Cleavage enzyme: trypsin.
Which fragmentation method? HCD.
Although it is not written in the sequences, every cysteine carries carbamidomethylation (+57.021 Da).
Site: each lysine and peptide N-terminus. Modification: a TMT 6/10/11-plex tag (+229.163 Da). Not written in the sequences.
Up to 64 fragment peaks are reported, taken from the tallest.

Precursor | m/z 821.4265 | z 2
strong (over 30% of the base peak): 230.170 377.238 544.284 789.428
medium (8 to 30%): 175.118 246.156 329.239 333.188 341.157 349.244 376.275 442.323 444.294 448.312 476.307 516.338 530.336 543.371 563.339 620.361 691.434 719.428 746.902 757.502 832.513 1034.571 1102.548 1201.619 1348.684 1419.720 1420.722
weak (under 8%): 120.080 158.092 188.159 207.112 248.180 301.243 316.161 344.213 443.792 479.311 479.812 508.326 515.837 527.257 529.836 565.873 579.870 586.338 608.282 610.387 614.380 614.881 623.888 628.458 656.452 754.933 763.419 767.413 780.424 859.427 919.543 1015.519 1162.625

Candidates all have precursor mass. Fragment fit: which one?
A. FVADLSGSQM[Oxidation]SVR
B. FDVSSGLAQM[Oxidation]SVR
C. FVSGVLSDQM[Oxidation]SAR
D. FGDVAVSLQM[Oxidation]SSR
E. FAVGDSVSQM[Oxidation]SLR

C, sequence FVSGVLSDQM[Oxidation]SAR. Matched b and y fragment ions: 3 for A, 2 for B, 13 for C, 2 for D and 2 for E.

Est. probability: 0.99
Peak identities: 120.080: imm F | 158.092: y1-NH3 | 175.118: y1 | 230.170: intact tag | 246.156: y2 | 316.161: y3-NH3 | 333.188: y3 | 349.244: a1 | 377.238: b1 | 448.312: a2 | 476.307: b2 | 544.284: y5-CH4SO | 563.339: b3 | 608.282: y5 | 620.361: b4 | 691.434: a5 | 719.428: b5 | 789.428: p-CH4SO++ | 832.513: b6 | 859.427: y8-CH4SO | 919.543: b7 | 1015.519: y10-CH4SO | 1034.571: b8 | 1102.548: y11-CH4SO | 1162.625: b9 | 1201.619: y12-CH4SO